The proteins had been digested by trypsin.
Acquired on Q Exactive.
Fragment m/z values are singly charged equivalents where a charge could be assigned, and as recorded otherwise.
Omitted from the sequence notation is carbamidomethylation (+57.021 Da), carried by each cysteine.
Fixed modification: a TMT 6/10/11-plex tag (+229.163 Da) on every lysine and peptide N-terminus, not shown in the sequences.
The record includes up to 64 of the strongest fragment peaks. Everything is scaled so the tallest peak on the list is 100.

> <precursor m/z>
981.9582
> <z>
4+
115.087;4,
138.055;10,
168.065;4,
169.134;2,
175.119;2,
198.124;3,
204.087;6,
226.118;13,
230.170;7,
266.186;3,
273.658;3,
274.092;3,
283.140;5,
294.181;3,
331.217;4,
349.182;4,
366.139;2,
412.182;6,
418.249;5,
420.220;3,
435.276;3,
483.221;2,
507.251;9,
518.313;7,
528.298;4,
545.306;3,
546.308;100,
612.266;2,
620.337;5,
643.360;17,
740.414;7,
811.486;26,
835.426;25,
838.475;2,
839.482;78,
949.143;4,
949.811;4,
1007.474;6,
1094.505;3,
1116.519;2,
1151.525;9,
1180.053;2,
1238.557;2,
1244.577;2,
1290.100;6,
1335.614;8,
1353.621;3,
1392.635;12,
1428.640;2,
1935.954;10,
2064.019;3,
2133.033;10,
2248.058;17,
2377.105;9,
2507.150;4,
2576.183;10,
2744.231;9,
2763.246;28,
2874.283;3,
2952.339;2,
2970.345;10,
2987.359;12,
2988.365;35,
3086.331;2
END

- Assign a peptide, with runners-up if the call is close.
  TSQPPVPQGEAEEDS(ph)QGKEGPSGSGDSQLSASSR
Estimated confidence: secure, 99%

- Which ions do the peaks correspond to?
  y1 175.119
internal QP-CO 198.124
internal QP 226.118
tag ion 230.170
internal PQG 283.140
internal PPV 294.181
b1 331.217
y3 349.182
internal PQGE 412.182
b2 418.249
y4 420.220
internal PQGEA 483.221
y5 507.251
a3 518.313
b3-H2O 528.298
b3 546.308
internal PQGEAE 612.266
y6 620.337
b4 643.360
b5 740.414
a6 811.486
y8 835.426
b6 839.482
y10 1007.474
y11 1094.505
y12 1151.525
y13 1238.557
y14 1335.614
y25-H3PO4++ 1353.621
y15 1392.635
y18 1935.954
y19 2064.019
y20-H3PO4 2133.033
y21-H3PO4 2248.058
y22-H3PO4 2377.105
y26-H3PO4 2763.246
y28-H3PO4 2988.365
y28 3086.331

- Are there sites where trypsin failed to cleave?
  n = 1; after K18.

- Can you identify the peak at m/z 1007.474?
  It is y10 at m/z 1007.474: the last 10 residues (GDSQLSASSR), charge 1+.